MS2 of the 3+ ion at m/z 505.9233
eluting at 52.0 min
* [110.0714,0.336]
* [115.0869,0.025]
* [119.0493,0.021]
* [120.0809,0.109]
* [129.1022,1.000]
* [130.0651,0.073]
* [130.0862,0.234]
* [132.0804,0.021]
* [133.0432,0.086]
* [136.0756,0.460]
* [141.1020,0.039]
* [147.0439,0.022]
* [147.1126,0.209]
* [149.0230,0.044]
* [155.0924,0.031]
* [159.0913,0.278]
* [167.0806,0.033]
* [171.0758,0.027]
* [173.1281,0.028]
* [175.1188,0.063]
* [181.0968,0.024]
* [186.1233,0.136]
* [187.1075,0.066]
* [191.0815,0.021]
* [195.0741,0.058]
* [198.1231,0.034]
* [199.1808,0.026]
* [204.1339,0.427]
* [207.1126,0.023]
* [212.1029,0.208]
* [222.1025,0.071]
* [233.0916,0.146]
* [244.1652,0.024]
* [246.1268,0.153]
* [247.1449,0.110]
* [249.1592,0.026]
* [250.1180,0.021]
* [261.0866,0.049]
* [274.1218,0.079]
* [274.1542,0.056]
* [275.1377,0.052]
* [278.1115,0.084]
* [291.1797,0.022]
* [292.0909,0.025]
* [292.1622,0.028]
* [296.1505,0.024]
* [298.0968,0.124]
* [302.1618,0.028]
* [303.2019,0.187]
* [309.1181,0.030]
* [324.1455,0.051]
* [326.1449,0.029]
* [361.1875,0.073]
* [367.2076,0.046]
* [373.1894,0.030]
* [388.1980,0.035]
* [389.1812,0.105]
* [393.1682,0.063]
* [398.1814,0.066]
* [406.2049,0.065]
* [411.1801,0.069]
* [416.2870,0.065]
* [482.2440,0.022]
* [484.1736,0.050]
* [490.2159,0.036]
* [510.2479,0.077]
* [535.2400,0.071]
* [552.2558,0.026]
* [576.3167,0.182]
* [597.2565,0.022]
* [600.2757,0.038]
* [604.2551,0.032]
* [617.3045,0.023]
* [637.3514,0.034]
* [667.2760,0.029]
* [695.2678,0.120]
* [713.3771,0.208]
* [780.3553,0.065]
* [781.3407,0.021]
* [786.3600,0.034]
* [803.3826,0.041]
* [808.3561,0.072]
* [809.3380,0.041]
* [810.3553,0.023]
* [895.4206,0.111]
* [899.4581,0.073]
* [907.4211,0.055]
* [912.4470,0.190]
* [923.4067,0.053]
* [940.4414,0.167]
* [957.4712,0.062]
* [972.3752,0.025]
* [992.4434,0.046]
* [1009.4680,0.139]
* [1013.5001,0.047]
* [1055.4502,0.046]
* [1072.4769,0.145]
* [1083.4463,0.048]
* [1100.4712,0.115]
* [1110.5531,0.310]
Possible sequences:
- KYNPNWHC[+57.0215]IVGK, 99%
Modified residues: carbamidomethylation on C8; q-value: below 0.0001; Source protein: Probable dynein light chain (Q94748); Position in protein: 49-60; Taxon: Schistosoma mansoni
Explained peaks:
147.1126  y1
204.1339  y2
303.2019  y3
416.2870  y4
576.3167  y5
713.3771  y6
899.4581  y7
1013.5001  y8
1110.5531  y9
292.1622  b2
406.2049  b3
617.3045  b5
803.3826  b6
940.4414  b7
1100.4712  b8
129.1022  y1-H2O
130.0862  y1-NH3
186.1233  y2-H2O
187.1075  y2-NH3
274.1542  b2-H2O
275.1377  b2-NH3
388.1980  b3-H2O
389.1812  b3-NH3
600.2757  b5-NH3
786.3600  b6-NH3
923.4067  b7-NH3
1083.4463  b8-NH3
912.4470  a7
1072.4769  a8
212.1029  internal NP
246.1268  internal C[+57.0215]I-CO
250.1180  internal YN-CO
274.1218  internal C[+57.0215]I
278.1115  internal YN
296.1505  internal WH-CO
298.0968  internal HC[+57.0215]
324.1455  internal WH
326.1449  internal NPN
373.1894  internal C[+57.0215]IV
398.1814  internal PNW
411.1801  internal HC[+57.0215]I
484.1736  internal WHC[+57.0215]
510.2479  internal HC[+57.0215]IV
535.2400  internal PNWH
597.2565  internal WHC[+57.0215]I
695.2678  internal PNWHC[+57.0215]
808.3561  internal PNWHC[+57.0215]I
110.0714  Imm-H
133.0432  Imm-C(cam)
136.0756  Imm-Y
159.0913  Imm-W

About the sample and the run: The sample is from Schistosoma mansoni. Digestion: trypsin.